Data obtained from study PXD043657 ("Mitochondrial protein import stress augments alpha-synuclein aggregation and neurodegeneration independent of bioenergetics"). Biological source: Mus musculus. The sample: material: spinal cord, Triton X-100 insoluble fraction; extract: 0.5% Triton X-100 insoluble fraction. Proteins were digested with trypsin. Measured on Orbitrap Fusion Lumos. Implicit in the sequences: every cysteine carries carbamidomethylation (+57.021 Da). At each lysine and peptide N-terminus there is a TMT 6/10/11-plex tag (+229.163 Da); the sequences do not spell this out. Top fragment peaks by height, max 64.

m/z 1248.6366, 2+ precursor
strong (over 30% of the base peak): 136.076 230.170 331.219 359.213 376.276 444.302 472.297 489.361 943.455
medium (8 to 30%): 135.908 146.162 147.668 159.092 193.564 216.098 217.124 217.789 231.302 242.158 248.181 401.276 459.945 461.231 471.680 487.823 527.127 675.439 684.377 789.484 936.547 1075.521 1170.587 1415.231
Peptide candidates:
* ELM[Oxidation]EGSDLNYYFNWIK	very likely, 90%
Modifications: oxidation on M3
Elemental formula: C110[13C]8H172N22[15N]2O33S
Monoisotopic mass: 2495.2448 Da
Matched intensity: 73%
Source protein: V-type proton ATPase subunit H (Atp6v1h, Q8BVE3)
Measured neutral mass: 2495.259 Da
Peaks accounted for: 230.170: tag ion | 376.276: y(1) | 359.213: b(1) | 943.455: b(7)-CH4SO | 331.219: a(1) | 472.297: b(2) | 444.302: a(2) | 136.076: immonium Y | 489.361: y(2) | 675.439: y(3) | 789.484: y(4) | 684.377: b(4)-CH4SO | 1170.587: b(9)-CH4SO | 159.092: immonium W | 936.547: y(5)